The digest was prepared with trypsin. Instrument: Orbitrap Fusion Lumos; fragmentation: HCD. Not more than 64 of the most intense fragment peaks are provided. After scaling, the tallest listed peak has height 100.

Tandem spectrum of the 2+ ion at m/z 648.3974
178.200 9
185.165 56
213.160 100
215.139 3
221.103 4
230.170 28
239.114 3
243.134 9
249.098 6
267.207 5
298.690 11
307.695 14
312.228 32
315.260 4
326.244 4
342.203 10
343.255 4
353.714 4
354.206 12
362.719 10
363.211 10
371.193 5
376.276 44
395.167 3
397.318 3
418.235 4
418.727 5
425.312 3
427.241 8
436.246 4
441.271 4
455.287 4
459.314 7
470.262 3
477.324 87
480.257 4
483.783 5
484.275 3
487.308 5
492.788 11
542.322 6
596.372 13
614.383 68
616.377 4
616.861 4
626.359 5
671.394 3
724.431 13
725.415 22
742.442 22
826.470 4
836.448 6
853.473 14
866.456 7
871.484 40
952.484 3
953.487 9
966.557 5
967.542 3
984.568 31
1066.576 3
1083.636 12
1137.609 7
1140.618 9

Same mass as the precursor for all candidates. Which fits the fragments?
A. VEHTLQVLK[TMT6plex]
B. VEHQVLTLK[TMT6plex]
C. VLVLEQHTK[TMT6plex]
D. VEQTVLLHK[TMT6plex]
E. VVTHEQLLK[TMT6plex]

Best fit: C

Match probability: 99%
Fragment annotation: 185.17 is a2; 213.16 is b2; 215.14 is LE-CO internal; 221.10 is HT-H2O internal; 230.17 is whole tag; 239.11 is HT internal; 243.13 is LE internal; 312.23 is b3; 326.24 is LVL internal; 342.20 is VLE internal; 362.72 is y4-H2O^2; 363.21 is y4-NH3^2; 371.19 is LEQ internal; 376.28 is y1; 395.17 is EQH internal; 397.32 is a4; 425.31 is b4; 427.24 is y5-H2O^2; 436.25 is y5^2; 455.29 is LVLE internal; 459.31 is y2-H2O; 470.26 is VLEQ internal; 477.32 is y2; 483.78 is y6-H2O^2; 484.28 is y6-NH3^2; 492.79 is y6^2; 542.32 is y7^2; 596.37 is y3-H2O; 614.38 is y3; 724.43 is y4-H2O; 725.42 is y4-NH3; 742.44 is y4; 853.47 is y5-H2O; 871.48 is y5; 966.56 is y6-H2O; 967.54 is y6-NH3; 984.57 is y6; 1083.64 is y7